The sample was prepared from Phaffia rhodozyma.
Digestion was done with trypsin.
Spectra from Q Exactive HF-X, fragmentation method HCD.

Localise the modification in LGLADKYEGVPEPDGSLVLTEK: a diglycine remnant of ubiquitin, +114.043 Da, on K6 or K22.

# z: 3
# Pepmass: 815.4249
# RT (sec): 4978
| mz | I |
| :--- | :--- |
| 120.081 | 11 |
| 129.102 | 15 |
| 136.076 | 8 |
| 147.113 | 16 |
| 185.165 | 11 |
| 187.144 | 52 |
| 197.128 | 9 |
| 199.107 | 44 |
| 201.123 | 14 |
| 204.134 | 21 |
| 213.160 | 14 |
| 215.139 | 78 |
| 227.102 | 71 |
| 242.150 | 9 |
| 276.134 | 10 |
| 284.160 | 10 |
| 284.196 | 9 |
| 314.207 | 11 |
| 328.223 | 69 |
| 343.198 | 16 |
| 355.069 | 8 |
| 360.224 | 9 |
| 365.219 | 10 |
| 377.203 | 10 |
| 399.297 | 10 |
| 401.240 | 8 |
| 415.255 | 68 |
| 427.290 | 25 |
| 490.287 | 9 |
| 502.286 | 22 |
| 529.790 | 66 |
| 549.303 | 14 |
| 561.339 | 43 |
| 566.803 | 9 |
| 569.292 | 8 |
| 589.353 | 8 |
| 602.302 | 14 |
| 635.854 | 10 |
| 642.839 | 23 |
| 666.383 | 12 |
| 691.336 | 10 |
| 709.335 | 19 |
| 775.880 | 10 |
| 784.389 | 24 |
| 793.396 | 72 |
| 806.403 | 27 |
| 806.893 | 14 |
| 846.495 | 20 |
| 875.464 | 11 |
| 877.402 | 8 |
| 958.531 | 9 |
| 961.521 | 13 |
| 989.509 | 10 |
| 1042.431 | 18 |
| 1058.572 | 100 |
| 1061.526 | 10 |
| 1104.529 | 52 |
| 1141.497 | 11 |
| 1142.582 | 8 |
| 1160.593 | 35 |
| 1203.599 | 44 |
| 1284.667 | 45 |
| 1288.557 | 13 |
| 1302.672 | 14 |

It is on K6, making the peptide LGLADK[+114.0429]YEGVPEPDGSLVLTEK. There is a fit between y_10^2 at 529.790, y_10 at 1058.572 and y_12 at 1284.667 and K6, and none between y_10^2 at 529.790, y_10 at 1058.572 and y_12 at 1284.667 and K22.

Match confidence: 0.99
Peak identities:
* 147.113 = y_1
* 377.203 = y_3
* 490.287 = y_4
* 589.353 = y_5
* 846.495 = y_8
* 961.521 = y_9
* 1058.572 = y_10
* 529.790 = y_10^2
* 1284.667 = y_12
* 642.839 = y_12^2
* 284.196 = b_3
* 875.464 = b_7
* 1061.526 = b_9
* 1160.593 = b_10
* 129.102 = y_1-H2O
* 1142.582 = b_10-H2O
* 242.150 = internal-GLA
* 314.207 = internal-VLT
* 427.290 = internal-LVLT
* 569.292 = internal-PDGSLV
* 136.076 = imm(Y)